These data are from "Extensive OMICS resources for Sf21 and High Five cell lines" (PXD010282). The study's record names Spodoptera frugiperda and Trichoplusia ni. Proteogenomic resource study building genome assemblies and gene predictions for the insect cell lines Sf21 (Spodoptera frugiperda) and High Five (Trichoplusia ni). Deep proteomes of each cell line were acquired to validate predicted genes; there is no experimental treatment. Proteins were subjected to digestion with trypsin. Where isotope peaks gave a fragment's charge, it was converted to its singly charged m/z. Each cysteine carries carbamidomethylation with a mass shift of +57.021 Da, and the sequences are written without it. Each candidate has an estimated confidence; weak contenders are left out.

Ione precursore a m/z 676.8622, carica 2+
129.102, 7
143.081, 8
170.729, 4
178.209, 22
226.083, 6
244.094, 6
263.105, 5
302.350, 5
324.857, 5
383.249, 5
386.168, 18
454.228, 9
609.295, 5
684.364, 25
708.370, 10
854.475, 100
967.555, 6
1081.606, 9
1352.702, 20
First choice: AAENIGITAEHVK (highly likely)
Molecular formula: C58H97N17O20
Monoisotopic mass: 1351.7096 Da
Precursor error: +0.2 ppm
Share of listed intensity explained: 67%
Backbone bonds with an ion: 5 of 12
Protein match: C-1-tetrahydrofolate synthase, cytoplasmic (LOC113498638, A0A7E5W1Y7)
What each peak is:
684.364: y6
854.475: y8 +GI
967.555: y9 +I
1081.606: y10 +N
143.081: b2 +AA
386.168: b4 +EN
129.102: y1-H2O
226.083: internal-EN-H2O
244.094: internal-EN